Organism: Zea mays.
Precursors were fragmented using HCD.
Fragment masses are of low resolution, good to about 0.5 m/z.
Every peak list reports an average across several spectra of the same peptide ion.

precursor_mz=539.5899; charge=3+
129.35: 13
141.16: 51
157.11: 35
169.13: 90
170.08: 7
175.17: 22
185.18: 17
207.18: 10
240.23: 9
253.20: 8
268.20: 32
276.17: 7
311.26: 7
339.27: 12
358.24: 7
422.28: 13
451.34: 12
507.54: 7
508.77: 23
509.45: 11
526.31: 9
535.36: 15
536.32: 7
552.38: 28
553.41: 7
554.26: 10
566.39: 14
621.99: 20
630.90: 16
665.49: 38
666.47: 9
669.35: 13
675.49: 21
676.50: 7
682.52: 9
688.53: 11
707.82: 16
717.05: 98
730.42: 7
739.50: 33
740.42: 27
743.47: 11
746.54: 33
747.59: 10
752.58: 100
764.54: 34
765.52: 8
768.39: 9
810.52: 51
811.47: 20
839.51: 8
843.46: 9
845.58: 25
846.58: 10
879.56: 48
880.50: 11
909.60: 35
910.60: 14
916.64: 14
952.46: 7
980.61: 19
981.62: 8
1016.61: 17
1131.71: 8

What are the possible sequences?
1. LAGDEDHDVLTFER - 0.99

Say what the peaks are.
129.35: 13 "?"
141.16: 51 "?"
157.11: 35 "y1-18 or a2"
169.13: 90 "?"
170.08: 7 "?"
175.17: 22 "y1"
185.18: 17 "b2"
207.18: 10 "?"
240.23: 9 "?"
253.20: 8 "?"
268.20: 32 "?"
276.17: 7 "?"
311.26: 7 "?"
339.27: 12 "b4-18"
358.24: 7 "?"
422.28: 13 "?"
451.34: 12 "y3"
507.54: 7 "?"
508.77: 23 "y8^2"
509.45: 11 "?"
526.31: 9 "?"
535.36: 15 "y4-17"
536.32: 7 "y4-17 iso1"
552.38: 28 "y4"
553.41: 7 "y4 iso1"
554.26: 10 "?"
566.39: 14 "y9^2"
621.99: 20 "y10-18^2"
630.90: 16 "y10^2"
665.49: 38 "y5"
666.47: 9 "y5 iso1"
669.35: 13 "?"
675.49: 21 "?"
676.50: 7 "?"
682.52: 9 "?"
688.53: 11 "y11^2"
707.82: 16 "?"
717.05: 98 "y12^2"
730.42: 7 "?"
739.50: 33 "?"
740.42: 27 "?"
743.47: 11 "y13-18^2"
746.54: 33 "y6-18"
747.59: 10 "y6-18 iso1"
752.58: 100 "y13^2"
764.54: 34 "y6"
765.52: 8 "y6 iso1"
768.39: 9 "?"
810.52: 51 "?"
811.47: 20 "?"
839.51: 8 "?"
843.46: 9 "?"
845.58: 25 "?"
846.58: 10 "?"
879.56: 48 "y7"
880.50: 11 "y7 iso1"
909.60: 35 "?"
910.60: 14 "?"
916.64: 14 "?"
952.46: 7 "b9"
980.61: 19 "?"
981.62: 8 "?"
1016.61: 17 "y8"
1131.71: 8 "y9"

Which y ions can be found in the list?
y1, y3, y4, y5, y6, y7, y8, y9, y10, y11, y12 and y13.

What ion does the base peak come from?
The peak at m/z 752.58 belongs to y13^2, i.e. the last 13 residues (AGDEDHDVLTFER), charge 2+.